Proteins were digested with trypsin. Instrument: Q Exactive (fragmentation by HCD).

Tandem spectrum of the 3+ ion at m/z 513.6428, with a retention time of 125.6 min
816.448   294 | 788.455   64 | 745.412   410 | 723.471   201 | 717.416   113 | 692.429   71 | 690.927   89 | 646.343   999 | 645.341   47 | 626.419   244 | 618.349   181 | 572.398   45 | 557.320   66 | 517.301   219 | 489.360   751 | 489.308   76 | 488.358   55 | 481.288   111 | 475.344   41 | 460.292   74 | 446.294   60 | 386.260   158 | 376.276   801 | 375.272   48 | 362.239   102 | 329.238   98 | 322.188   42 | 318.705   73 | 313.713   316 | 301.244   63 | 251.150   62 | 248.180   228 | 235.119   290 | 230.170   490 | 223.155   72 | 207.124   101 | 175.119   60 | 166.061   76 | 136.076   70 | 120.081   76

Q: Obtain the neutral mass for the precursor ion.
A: By the relation M = (m/z − 1.00728) × 3, M is 1537.907 Da.

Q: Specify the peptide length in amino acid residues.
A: A total of 10 residues.

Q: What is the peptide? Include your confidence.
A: (tmt)-VGMEVAPHLK(tmt)
Conf.: secure
Also possible: nothing close

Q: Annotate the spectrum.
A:
internal PH-CO: 207.12
internal HL-CO: 223.16
intact tag: 230.17
internal PH: 235.12
internal HL: 251.15
a1: 301.24
y3^2: 313.71
b1: 329.24
y4^2: 362.24
y1: 376.28
b2: 386.26
a3: 489.31
y2: 489.36
b3: 517.30
a4: 618.35
y3: 626.42
b4: 646.34
a5: 717.42
y4: 723.47
b5: 745.41
a6: 788.46
b6: 816.45